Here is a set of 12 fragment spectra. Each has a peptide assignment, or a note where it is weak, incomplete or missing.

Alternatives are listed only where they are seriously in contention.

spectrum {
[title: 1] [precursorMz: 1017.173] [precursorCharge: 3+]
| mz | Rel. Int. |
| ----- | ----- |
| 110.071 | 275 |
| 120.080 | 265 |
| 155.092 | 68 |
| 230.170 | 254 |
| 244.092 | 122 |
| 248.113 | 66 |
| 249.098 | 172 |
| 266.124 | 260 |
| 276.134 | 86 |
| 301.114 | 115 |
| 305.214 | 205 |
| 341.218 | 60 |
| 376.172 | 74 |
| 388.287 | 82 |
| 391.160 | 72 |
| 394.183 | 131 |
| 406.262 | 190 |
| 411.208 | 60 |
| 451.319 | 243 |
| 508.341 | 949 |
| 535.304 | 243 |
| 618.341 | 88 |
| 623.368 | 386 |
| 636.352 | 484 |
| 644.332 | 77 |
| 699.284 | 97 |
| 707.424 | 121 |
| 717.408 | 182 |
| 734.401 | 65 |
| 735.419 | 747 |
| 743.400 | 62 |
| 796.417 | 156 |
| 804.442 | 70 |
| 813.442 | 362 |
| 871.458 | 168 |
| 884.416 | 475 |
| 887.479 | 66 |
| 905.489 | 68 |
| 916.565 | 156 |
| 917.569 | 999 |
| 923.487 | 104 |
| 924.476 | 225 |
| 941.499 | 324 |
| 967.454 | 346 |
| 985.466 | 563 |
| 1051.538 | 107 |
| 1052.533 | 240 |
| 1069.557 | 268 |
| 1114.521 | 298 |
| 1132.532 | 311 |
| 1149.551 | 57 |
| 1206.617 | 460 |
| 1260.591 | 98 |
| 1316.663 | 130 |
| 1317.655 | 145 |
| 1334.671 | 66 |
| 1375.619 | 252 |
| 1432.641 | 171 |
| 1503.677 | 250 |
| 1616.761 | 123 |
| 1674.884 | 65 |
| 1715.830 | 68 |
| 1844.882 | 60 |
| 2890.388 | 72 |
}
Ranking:
1) [+304.2071]-TETVC[+45.9877]TFQDGALVQHQQW[+3.9949]DGK[+304.2071] (40%)
Observed mass: 3048.497 Da
Identified fragments:
imm H 110.07
imm F 120.08
internal-QD 244.09
internal-QH 266.12
internal-FQ 276.13
internal-QDG 301.11
intact tag 305.21
internal-LVQ 341.22
internal-FQD 391.16
internal-QHQ 394.18
b1 406.26
y1 451.32
y2 508.34
b2 535.30
b3-H2O 618.34
y3 623.37
b3 636.35
a4 707.42
b4-H2O 717.41
b4 735.42
y4-NH3 796.42
y4 813.44
b5 884.42
y5-H2O 923.49
y5-NH3 924.48
y5 941.50
b6-H2O 967.45
b6 985.47
y6-NH3 1052.53
y6 1069.56
b7-H2O 1114.52
b7 1132.53
y7 1206.62
b8 1260.59
y8-H2O 1316.66
y8-NH3 1317.66
y8 1334.67
b9 1375.62
b10 1432.64
b11 1503.68
b12 1616.76
y12 1674.88
b13 1715.83

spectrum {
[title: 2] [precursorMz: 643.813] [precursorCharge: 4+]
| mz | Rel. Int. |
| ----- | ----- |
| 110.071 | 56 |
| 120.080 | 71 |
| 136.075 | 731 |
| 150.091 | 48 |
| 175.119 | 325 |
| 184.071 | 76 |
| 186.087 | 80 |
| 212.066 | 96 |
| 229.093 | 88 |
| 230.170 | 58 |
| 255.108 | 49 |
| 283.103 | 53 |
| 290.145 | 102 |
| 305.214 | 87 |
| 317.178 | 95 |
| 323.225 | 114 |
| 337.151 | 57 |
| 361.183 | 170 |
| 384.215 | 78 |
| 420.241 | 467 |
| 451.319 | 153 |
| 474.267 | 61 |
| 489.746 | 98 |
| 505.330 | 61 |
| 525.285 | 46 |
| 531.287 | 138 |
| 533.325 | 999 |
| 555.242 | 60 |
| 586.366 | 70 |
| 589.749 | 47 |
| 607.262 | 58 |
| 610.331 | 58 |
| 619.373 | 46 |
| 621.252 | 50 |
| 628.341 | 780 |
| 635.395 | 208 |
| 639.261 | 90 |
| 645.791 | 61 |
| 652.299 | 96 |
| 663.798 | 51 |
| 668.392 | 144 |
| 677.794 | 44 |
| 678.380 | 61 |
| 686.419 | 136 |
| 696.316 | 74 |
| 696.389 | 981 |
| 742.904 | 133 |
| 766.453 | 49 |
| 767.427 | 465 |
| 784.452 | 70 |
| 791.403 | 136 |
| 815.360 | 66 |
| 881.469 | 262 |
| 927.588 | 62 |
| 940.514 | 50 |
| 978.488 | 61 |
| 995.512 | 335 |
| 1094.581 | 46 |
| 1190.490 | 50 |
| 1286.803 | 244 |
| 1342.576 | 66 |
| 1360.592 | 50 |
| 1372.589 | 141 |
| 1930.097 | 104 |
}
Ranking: no reliable match
Observed mass: 2571.223 Da

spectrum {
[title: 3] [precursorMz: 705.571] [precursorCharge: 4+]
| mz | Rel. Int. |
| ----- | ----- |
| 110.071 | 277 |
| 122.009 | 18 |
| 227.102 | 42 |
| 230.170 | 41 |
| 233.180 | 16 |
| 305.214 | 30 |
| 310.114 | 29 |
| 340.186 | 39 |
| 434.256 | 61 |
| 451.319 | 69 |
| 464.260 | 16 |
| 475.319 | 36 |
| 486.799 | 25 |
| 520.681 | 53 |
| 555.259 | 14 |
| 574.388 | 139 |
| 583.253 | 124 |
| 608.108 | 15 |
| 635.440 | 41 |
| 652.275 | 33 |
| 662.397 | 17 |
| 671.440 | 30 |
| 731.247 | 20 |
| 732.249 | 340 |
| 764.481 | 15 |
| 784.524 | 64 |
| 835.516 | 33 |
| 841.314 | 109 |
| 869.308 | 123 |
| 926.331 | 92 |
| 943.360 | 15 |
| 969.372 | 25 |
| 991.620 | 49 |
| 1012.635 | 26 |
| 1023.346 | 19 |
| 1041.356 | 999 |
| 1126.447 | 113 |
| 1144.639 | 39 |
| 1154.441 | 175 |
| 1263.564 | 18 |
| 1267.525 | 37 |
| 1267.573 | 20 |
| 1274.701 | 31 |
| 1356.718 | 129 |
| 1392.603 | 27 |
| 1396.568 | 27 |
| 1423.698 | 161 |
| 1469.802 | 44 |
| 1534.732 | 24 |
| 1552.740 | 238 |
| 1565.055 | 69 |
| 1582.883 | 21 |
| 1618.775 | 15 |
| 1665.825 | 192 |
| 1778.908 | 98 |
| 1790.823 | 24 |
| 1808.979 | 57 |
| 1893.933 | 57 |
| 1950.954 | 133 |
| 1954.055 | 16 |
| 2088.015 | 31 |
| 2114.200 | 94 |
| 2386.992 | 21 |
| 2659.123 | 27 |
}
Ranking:
1) [+304.2071]-EC[+45.9877]C[+45.9877]HGDLLEC[+45.9877]AD[-18.0106]DRAELAK[+304.2071] (20%)
2) [+304.2071]-EC[+45.9877]C[+45.9877]HGDLLEC[+45.9877]ADD[-18.0106]RAELAK[+304.2071] (20%)
Same sequence; the site is what is uncertain.
Observed mass: 2818.255 Da
Identified fragments, assuming the first:
imm H 110.07
intact tag 305.21
internal-HGD 310.11
b1 434.26
y1 451.32
a2 555.26
b2 583.25
y3 635.44
b3 732.25
y4 764.48
y5 835.52
a4 841.31
b4 869.31
b5 926.33
y6 991.62
b6-H2O 1023.35
b6 1041.36
a7 1126.45
b7 1154.44
b8 1267.53
y9 1274.70
b9 1396.57
y10 1423.70
y11-H2O 1534.73
y11 1552.74
y12 1665.83
y13 1778.91
y14 1893.93
y15 1950.95
y16 2088.02

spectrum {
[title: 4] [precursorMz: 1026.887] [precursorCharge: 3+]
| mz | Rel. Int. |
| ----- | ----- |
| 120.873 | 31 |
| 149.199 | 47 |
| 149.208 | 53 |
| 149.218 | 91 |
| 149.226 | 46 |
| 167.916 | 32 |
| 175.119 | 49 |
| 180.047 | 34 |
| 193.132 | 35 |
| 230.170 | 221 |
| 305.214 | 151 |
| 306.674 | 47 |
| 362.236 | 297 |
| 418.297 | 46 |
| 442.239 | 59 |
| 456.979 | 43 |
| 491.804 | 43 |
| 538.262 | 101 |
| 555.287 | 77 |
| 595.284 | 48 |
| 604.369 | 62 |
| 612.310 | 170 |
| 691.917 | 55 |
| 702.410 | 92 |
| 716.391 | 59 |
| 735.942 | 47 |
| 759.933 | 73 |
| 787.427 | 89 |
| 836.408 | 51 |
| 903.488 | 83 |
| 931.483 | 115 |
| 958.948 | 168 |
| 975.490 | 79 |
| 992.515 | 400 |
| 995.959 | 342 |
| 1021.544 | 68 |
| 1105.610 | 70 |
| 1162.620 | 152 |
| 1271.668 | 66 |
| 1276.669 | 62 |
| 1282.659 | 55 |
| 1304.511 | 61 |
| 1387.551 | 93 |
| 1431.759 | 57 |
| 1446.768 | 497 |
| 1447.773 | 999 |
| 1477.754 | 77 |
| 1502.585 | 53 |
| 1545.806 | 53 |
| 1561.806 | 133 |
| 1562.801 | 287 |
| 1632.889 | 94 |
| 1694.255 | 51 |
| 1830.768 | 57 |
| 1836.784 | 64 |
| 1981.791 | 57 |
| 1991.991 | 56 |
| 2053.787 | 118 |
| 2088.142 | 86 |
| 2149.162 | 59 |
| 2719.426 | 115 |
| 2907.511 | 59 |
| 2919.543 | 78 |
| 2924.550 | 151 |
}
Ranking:
1) (tmtpro)-GPP(ox)GSAGSPGK(tmtpro)DGLNGLP(ox)GPIGP(ox)P(ox)GPR (60%)
Observed mass: 3077.639 Da
Identified fragments:
y1 175.12
intact tag 305.21
b1 362.24
y4 442.24
y5-NH3 538.26
y5 555.29
y6-NH3 595.28
y6 612.31
internal-PGK(tmtpro)D 702.41
b5 716.39
b6 787.43
a8 903.49
b8 931.48
y10-NH3 975.49
y10 992.52
y11 1105.61
y12 1162.62
y13 1276.67
y15 1446.77
y16 1561.81
b12 1632.89

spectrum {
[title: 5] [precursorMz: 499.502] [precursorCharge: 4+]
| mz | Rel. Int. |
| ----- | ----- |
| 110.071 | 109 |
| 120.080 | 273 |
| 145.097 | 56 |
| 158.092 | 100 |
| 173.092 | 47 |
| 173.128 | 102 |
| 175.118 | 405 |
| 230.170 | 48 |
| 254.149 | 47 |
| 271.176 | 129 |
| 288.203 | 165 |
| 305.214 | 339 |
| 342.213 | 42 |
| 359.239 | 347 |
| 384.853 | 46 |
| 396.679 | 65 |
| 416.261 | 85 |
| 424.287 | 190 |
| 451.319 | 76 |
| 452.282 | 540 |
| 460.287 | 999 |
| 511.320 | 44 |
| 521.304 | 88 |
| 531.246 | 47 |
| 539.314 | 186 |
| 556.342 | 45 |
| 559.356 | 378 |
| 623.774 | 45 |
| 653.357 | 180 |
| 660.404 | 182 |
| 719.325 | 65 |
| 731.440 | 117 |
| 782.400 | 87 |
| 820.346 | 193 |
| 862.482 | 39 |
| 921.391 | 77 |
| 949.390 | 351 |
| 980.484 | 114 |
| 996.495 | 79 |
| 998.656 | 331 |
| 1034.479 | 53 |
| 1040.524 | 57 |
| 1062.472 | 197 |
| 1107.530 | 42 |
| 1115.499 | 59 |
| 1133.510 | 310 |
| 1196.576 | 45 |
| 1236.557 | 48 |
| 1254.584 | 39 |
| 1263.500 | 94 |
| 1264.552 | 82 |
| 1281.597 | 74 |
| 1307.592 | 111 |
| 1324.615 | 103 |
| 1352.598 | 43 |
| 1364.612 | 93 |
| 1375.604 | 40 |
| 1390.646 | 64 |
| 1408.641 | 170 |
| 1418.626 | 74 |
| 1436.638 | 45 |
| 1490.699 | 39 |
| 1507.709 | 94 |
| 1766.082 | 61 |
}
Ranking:
1) (tmtpro)-FSNEEIAMATVTALR and a calcium ion in place of two protons (+37.947 Da), position not fixed by the fragments (90%)
Observed mass: 1993.979 Da
Identified fragments:
imm F 120.08
internal-AT-CO 145.10
y1-NH3 158.09
internal-AT 173.09
y1 175.12
y2-NH3 271.18
y2 288.20
intact tag 305.21
y3-NH3 342.21
y3 359.24
a1 424.29
b1 452.28
y4 460.29
a2 511.32
b2-H2O 521.30
b2 539.31
y5 559.36
b3 653.36
y6 660.40
y7 731.44
b4 820.35
y8 862.48
a5 921.39
b5 949.39
a6 1034.48
b6 1062.47
b7-H2O 1115.50
b7 1133.51
a8 1236.56
b8 1264.55
y12-H2O 1324.62
a10 1408.64
b10-H2O 1418.63
b10 1436.64

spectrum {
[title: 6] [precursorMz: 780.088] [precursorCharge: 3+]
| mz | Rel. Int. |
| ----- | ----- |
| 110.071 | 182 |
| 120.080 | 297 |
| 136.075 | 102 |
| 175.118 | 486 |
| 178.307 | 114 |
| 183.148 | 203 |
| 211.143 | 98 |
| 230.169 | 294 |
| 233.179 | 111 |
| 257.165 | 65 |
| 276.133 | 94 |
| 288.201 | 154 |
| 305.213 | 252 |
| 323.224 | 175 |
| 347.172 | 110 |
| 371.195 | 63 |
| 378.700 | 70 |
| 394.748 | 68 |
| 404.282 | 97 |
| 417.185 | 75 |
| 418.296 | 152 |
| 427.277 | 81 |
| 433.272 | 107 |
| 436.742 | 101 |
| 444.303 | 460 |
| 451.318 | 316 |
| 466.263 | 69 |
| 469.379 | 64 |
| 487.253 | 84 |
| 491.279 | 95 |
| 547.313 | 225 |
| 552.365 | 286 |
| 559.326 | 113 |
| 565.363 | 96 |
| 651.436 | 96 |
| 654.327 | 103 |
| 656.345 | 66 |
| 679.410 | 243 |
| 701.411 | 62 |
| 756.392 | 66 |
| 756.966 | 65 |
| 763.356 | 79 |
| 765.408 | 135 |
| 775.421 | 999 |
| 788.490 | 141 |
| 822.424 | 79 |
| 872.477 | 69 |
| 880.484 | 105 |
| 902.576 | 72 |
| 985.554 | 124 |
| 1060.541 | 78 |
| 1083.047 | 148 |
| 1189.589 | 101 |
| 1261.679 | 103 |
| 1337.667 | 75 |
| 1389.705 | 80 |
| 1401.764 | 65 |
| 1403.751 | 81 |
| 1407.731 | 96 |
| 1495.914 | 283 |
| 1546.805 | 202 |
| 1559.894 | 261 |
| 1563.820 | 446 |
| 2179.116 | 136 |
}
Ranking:
1) (tmtpro)-QNLDPLFEQYINN(deam)LRR (90%)
Observed mass: 2337.242 Da
Identified fragments:
imm F 120.08
imm Y 136.08
y1 175.12
internal-PL-CO 183.15
internal-PL 211.14
intact tag 305.21
y3-NH3 427.28
b1 433.27
y3 444.30
internal-PLFE 487.25
b2 547.31
y4 559.33
y5-NH3 656.35
b4 775.42
b5 872.48
b6 985.55
y8-NH3 1060.54
y9-NH3 1189.59
b8 1261.68
b9 1389.71
y12-NH3 1546.81
y12 1563.82

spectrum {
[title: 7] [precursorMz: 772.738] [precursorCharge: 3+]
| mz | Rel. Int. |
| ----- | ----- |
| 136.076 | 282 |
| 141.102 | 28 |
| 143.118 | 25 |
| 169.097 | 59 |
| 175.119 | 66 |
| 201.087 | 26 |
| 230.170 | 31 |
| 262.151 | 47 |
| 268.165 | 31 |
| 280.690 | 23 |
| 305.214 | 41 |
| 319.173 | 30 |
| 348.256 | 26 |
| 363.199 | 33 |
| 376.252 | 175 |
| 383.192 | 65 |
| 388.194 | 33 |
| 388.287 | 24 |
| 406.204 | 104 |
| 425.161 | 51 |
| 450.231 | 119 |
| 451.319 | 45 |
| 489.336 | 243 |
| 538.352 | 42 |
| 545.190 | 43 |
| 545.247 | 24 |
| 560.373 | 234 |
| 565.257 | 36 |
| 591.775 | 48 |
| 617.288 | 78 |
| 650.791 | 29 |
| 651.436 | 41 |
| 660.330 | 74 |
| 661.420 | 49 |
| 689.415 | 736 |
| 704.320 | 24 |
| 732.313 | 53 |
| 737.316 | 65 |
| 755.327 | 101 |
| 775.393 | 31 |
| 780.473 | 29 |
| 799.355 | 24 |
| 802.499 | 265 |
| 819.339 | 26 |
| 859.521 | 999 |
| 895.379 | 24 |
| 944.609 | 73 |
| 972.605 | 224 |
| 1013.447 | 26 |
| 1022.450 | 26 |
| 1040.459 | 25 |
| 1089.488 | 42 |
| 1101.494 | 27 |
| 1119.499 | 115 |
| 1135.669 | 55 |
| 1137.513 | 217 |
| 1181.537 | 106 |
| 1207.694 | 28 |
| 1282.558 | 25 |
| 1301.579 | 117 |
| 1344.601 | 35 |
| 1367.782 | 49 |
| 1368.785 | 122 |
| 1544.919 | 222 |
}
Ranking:
1) (tmtpro)-AIAELGIYPAVDPLDSTSR, carrying an aluminium ion in place of three protons (+23.958 Da) at an undetermined site (90%)
Observed mass: 2315.192 Da
Identified fragments:
imm Y 136.08
internal-PA-CO 141.10
internal-PA 169.10
y1 175.12
internal-AE 201.09
y2 262.15
internal-PAV 268.17
intact tag 305.21
a1 348.26
y3 363.20
b1 376.25
y4 450.23
b2 489.34
b3 560.37
y5 565.26
internal-PAVD(al)PL 617.29
y6-H2O 660.33
a4 661.42
b4 689.42
y7 775.39
b5 802.50
b6 859.52
a7 944.61
b7 972.61
y9 1013.45
b8 1135.67
y11 1181.54
y12 1344.60

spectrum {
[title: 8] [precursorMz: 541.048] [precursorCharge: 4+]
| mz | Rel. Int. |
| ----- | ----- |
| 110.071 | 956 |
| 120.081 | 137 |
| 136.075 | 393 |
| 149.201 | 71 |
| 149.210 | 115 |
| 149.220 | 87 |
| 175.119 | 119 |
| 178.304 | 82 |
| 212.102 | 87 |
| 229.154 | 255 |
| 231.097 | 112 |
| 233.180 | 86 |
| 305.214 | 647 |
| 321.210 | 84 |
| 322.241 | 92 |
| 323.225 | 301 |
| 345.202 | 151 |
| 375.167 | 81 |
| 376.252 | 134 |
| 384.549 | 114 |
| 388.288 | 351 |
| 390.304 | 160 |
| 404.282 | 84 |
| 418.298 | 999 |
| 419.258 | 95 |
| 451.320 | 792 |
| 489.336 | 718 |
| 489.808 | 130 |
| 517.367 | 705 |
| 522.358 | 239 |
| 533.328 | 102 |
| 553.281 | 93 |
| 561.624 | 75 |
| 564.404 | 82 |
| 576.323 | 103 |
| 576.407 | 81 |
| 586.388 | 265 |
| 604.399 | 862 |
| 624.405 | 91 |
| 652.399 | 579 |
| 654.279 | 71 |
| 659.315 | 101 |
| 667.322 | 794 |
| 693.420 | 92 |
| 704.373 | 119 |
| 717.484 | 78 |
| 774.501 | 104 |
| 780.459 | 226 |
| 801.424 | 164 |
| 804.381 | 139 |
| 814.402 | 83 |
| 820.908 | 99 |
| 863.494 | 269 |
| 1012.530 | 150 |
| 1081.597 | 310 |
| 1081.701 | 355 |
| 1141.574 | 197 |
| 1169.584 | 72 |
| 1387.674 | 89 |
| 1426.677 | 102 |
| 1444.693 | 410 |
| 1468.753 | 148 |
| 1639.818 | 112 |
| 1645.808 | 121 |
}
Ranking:
1) (tmtpro)-LVSIGAEEIVDGNAK(tmtpro), carrying a calcium ion in place of two protons (+37.947 Da) at an undetermined site (90%)
Observed mass: 2160.163 Da
Identified fragments:
intact tag 305.21
a1 390.30
b1 418.30
y1 451.32
b2 517.37
y2 522.36
a3 576.41
b3-H2O 586.39
b3 604.40
y4 693.42
b4 717.48
b5 774.50
y13-NH3++ 814.40
b7 1012.53
b8 1141.57
y10 1387.67
y11-H2O 1426.68
y11 1444.69
b11 1468.75
b13 1639.82

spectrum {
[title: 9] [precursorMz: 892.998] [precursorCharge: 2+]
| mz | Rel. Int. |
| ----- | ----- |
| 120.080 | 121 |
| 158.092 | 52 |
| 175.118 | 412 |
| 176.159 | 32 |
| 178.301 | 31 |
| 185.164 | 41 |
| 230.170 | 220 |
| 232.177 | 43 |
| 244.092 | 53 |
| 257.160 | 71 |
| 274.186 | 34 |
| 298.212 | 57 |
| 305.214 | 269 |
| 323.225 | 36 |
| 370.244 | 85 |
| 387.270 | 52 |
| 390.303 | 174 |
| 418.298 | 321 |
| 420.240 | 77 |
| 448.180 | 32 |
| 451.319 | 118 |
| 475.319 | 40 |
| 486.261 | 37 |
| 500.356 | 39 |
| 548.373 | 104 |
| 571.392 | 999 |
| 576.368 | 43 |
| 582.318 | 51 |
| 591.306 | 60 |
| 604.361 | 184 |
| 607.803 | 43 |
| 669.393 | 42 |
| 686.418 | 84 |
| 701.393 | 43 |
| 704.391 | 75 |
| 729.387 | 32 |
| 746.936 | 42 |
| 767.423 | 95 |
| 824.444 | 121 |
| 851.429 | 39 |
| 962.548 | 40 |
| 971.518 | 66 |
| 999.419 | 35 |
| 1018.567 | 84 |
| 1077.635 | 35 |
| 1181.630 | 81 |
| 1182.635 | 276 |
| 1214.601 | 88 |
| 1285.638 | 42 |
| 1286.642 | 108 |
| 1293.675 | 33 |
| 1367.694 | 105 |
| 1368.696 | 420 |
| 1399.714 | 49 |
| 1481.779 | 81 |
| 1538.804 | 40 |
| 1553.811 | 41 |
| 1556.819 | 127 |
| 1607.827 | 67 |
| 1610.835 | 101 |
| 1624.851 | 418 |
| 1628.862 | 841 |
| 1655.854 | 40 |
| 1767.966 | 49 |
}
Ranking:
1) (tmtpro)-LGEYGFQN(deam)AILVR (60%)
2) (tmtpro)-LGEYGFQN(deam)ALIVR (40%)
The I/L forms fit the peaks equally well.
Observed mass: 1783.981 Da
Identified fragments, assuming the first:
imm F 120.08
y1-NH3 158.09
y1 175.12
internal-QN(deam) 244.09
y2-NH3 257.16
y2 274.19
internal-AIL 298.21
intact tag 305.21
y3-NH3 370.24
y3 387.27
a1 390.30
b1 418.30
internal-GFQN(deam) 448.18
b2 475.32
y4 500.36
y5 571.39
a3 576.37
b3 604.36
y6-NH3 669.39
y6 686.42
b4 767.42
b5 824.44
b6 971.52
y9 1018.57
y10 1181.63
b8 1214.60
b9 1285.64
y12 1367.69

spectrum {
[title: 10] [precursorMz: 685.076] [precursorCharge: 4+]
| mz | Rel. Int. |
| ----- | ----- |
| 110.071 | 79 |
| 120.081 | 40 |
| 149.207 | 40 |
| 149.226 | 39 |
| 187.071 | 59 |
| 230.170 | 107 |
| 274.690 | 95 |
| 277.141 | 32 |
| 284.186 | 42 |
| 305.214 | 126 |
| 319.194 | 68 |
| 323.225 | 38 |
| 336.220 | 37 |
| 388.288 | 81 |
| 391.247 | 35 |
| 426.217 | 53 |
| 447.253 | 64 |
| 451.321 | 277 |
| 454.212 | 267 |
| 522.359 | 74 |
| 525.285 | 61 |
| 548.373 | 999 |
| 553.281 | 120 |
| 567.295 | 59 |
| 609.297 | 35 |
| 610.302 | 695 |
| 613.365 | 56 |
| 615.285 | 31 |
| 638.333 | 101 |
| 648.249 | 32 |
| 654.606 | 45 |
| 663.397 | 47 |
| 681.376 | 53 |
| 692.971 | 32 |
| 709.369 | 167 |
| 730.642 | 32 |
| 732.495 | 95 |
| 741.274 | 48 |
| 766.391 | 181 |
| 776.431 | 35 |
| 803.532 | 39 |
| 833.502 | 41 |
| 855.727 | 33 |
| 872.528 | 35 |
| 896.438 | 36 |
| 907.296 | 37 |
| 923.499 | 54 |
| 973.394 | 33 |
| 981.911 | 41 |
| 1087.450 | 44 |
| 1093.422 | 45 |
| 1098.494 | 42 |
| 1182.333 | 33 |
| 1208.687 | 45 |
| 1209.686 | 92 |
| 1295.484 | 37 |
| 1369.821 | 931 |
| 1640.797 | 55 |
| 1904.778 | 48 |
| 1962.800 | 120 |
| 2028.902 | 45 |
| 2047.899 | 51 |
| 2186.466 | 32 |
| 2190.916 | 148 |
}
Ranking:
1) (tmtpro)-C(mmts)VGVGESDGSIWNPDGIDPK(tmtpro) with a calcium ion in place of two protons (+37.947 Da); the site is not settled (40%)
Observed mass: 2736.275 Da
Identified fragments:
internal-GE 187.07
y2++ 274.69
intact tag 305.21
a1 426.22
y1 451.32
b1 454.21
a2 525.29
y2 548.37
b2 553.28
b3 610.30
y3 663.40
a4 681.38
b4 709.37
b5 766.39
y5 833.50
y12 1640.80
b15 1904.78
y16 2028.90

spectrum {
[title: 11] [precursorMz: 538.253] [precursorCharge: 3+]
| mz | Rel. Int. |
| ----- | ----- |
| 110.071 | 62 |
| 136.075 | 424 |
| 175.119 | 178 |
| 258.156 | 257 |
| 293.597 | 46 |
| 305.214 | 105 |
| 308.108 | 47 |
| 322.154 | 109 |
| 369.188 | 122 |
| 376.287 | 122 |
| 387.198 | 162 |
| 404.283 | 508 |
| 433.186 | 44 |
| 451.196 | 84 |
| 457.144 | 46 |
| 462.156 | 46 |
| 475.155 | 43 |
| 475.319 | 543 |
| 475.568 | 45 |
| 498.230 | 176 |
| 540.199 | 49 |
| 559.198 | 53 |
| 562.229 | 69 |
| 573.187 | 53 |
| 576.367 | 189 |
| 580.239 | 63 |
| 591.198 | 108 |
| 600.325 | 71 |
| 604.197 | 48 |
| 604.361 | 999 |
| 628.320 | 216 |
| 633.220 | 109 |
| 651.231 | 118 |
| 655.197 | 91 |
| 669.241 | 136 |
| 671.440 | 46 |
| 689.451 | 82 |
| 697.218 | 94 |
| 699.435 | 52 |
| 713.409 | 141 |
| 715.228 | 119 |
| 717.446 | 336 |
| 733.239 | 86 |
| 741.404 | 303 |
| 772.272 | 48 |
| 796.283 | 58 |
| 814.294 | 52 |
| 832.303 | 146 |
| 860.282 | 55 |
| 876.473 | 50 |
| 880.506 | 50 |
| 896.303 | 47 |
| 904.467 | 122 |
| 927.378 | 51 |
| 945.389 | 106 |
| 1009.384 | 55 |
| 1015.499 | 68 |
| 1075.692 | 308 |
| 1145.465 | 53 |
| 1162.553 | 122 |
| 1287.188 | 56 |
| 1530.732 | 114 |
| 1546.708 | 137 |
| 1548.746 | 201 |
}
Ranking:
1) (tmtpro)-VAELYEEEM(ox)R, carrying an aluminium ion in place of three protons (+23.958 Da) at an undetermined site (90%)
Observed mass: 1611.737 Da
Identified fragments:
imm Y 136.08
y1 175.12
y2-CH4SO 258.16
y4-H2O++ 293.60
intact tag 305.21
y2 322.15
a1 376.29
b1 404.28
y3-H2O 457.14
y3 475.16
b2 475.32
y4-CH4SO 540.20
a3 576.37
y4 604.20
b3 604.36
y5-CH4SO 669.24
a4 689.45
b4-H2O 699.44
y5-H2O 715.23
b4 717.45
y5 733.24
y6-CH4SO 832.30
b5 880.51
y6 896.30
y7-CH4SO 945.39
y7 1009.38
y9-CH4SO 1145.47

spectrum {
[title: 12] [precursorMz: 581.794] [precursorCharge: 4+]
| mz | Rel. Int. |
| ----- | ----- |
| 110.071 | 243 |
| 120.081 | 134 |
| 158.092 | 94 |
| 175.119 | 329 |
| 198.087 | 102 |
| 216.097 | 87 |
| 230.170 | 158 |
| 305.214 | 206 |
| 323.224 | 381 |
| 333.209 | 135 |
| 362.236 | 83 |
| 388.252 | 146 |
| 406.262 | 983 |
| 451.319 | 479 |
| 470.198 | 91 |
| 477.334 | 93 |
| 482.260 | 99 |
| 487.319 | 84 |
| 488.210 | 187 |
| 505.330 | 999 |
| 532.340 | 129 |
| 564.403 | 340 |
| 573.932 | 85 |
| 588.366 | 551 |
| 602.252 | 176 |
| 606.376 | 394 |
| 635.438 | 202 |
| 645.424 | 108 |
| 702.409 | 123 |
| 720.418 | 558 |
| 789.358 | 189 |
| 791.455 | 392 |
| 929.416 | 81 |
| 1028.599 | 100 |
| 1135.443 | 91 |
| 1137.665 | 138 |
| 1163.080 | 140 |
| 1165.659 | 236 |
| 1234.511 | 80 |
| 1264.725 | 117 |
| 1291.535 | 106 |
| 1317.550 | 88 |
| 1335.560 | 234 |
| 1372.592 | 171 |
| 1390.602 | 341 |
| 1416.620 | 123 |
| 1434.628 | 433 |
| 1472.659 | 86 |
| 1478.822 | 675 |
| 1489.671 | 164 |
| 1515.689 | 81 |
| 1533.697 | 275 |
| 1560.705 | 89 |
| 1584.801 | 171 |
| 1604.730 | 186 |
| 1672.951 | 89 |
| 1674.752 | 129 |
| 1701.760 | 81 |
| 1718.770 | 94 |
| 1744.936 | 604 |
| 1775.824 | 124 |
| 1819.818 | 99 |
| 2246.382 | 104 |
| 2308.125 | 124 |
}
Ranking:
1) (tmtpro)-TVTNAVVTVPAYFNDSQR + a calcium ion in place of two protons (+37.947 Da) (site open) (90%)
Observed mass: 2323.147 Da
Identified fragments:
imm F 120.08
y1-NH3 158.09
y1 175.12
internal-TN-H2O 198.09
internal-TN 216.10
intact tag 305.21
b1 406.26
a2 477.33
b2-H2O 487.32
b2 505.33
b3-H2O 588.37
b3 606.38
b4-H2O 702.41
b4 720.42
b5 791.46
y9 1135.44
y10 1234.51
y11-H2O 1317.55
y11 1335.56
y12-H2O 1416.62
y12 1434.63
y13-H2O 1515.69
y13 1533.70
y14 1604.73
y15-NH3 1701.76
y15 1718.77
y16 1819.82

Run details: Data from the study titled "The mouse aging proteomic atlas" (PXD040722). In terms of species, the sample is from Mus musculus. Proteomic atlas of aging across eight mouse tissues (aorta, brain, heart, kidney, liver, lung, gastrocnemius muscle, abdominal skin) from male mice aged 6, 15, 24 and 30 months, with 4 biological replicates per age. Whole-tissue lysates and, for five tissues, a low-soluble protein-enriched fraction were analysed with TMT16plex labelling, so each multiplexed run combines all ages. The peptides result from digestion with trypsin. The mass spectrometer used for acquisition was Orbitrap Fusion Lumos.